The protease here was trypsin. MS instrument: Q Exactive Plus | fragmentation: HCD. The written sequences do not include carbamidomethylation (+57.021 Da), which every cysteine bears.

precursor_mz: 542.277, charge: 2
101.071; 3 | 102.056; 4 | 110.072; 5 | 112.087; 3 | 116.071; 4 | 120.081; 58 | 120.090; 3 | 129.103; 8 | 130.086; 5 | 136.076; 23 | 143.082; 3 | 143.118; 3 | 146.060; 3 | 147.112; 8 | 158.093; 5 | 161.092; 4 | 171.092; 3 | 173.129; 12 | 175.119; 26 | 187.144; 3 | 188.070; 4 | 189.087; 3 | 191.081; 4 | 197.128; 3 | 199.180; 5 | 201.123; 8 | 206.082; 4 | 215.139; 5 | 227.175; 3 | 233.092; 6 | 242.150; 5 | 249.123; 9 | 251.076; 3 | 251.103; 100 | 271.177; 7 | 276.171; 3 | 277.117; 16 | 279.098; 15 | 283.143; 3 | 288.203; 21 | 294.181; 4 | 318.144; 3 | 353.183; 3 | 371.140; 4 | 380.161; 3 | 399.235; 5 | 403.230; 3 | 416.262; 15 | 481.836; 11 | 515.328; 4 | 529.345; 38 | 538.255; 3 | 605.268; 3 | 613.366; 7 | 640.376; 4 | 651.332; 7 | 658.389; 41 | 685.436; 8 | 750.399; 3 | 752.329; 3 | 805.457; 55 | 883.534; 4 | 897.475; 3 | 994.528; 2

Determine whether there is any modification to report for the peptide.
None to report.

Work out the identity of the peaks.
ion	m/z
y1 +R	175.119
y2 +I	288.203
y3 +Q	416.262
y4 +I	529.345
y5 +E	658.389
y6 +F	805.457
y6(2+)	403.230
b2 +DY	279.098
y1-17	158.093
y2-17	271.177
y3-17	399.235
y5-18	640.376
a2	251.103
IQ internal	242.150
FE-28 internal	249.123
FE internal	277.117
imm(Q)	101.071
imm(E)	102.056
imm(R-17)	112.087
imm(F)	120.081
imm(Y)	136.076

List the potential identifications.
1) DYFEIQIR (prob. 99%)

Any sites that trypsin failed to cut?
None were missed.